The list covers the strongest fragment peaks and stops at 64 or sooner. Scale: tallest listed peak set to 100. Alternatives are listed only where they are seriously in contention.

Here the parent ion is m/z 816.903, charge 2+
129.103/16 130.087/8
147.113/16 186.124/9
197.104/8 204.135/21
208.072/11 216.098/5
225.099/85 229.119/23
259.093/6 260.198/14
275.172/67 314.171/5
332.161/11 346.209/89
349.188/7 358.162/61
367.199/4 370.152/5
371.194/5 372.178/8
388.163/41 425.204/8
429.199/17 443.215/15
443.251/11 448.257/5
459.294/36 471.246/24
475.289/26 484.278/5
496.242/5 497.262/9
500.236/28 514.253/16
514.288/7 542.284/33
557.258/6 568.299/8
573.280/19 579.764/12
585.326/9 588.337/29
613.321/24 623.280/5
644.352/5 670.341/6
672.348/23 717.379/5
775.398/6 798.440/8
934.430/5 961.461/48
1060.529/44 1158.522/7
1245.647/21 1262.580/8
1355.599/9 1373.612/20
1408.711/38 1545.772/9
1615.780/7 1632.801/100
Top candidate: SHYK(cam)VGENADSQIK
Conf.: fairly confident, 90%
Mods: carbamidomethylation on K4 | Elemental formula: C69H109N21O25 | Calculated monoisotopic mass: 1631.7903 Da | Matched intensity: 47% | Bond coverage: 10 of 13 | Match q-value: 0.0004 | Neutral mass: 1631.791 Da | Residues whose order the peaks leave open: G6-E7, N8-D10
Matched peaks: 147.113 y1, 260.198 y2, 475.289 y4, 775.398 y7, 961.461 y9, 1060.529 y10, 1245.647 y11, 1408.711 y12, 1545.772 y13, 225.099 b2, 388.163 b3, 573.280 b4, 672.348 b5, 1158.522 b10, 579.764 b10 2+, 623.280 b11 2+, 1373.612 b12, 129.103 y1-H2O, 130.087 y1-NH3, 370.152 b3-H2O, 1355.599 b12-H2O, 197.104 a2, 644.352 a5, 1632.801 parent, 448.257 internal-YK(cam)V

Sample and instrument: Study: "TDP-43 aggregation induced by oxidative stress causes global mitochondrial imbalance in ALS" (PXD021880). The analysed material came from Mus musculus. The peptides come from proteins digested with trypsin. Measured on Q Exactive HF. Where isotope peaks gave a fragment's charge, it was converted to its singly charged m/z.